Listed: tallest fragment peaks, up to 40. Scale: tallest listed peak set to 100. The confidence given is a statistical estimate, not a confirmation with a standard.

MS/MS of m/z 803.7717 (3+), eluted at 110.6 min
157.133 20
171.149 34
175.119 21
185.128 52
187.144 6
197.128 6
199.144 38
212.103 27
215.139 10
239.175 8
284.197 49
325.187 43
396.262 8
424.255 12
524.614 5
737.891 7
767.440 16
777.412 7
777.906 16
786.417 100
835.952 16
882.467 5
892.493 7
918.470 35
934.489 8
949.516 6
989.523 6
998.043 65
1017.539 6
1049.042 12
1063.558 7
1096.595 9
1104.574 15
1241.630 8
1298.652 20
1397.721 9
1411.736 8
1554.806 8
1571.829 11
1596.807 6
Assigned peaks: a2 157.133, internal-VV-CO 171.149, y1 175.119, b2 185.128, internal-VP 197.128, internal-VV 199.144, internal-PN 212.103, b3 284.197, internal-PNL 325.187, internal-PNLV 424.255, y14²⁺ 737.891, y15-H2O²⁺ 777.412, y15-NH3²⁺ 777.906, y15²⁺ 786.417, y16²⁺ 835.952, y17²⁺ 892.493, y18²⁺ 949.516, y19-NH3²⁺ 989.523, y19²⁺ 998.043, y20²⁺ 1063.558, y21-NH3²⁺ 1104.574, y15-NH3 1554.806, y15 1571.829
Suggested sequence: AIVMPNLVPPVVTGAQAAAYRDR
ID confidence: highly likely
Other candidates: none found
Mods: none; Theoretical neutral mass: 2408.2998 Da; Precursor mass error: -2.7 ppm; Backbone bonds with an ion: 9 of 22; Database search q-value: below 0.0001; Species: Ruegeria pomeroyi; Neutral mass: 2408.293 Da

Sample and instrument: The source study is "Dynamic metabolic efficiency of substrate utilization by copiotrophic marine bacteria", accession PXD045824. Species in the dataset: Alteromonas macleodii and Ruegeria pomeroyi DSS-3. Conditions of this sample: strain: DSS-3; material: cells; medium: glucose + acetate. Protein digestion was performed with trypsin. Instrument: Orbitrap Fusion.